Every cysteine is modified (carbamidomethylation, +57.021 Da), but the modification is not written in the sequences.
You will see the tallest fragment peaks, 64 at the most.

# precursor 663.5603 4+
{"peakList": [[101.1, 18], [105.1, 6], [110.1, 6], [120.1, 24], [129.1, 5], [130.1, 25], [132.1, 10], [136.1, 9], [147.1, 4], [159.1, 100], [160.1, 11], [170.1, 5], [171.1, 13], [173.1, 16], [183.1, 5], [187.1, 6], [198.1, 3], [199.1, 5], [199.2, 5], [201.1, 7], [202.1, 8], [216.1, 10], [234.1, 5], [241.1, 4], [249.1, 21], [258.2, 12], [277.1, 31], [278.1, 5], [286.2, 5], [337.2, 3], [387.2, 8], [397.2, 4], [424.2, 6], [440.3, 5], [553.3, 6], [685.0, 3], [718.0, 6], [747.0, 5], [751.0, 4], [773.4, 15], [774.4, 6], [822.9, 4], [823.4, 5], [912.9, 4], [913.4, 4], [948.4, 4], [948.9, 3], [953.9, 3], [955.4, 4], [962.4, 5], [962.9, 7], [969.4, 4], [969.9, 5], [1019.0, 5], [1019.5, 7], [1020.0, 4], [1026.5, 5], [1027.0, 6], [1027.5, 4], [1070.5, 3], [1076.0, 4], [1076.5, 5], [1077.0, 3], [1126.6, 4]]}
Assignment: unidentified
Observed mass: 2650.212 Da

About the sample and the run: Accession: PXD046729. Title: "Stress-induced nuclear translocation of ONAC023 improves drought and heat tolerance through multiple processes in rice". The analysed material came from Oryza sativa. Experimental condition: strain: Zhonghua 11 (japonica); material: seedlings; extract: anti-FLAG immunoprecipitation, in-gel trypsin digest. The instrument in this experiment was LTQ Orbitrap Velos. Expect fragment mass errors of up to 0.5 m/z.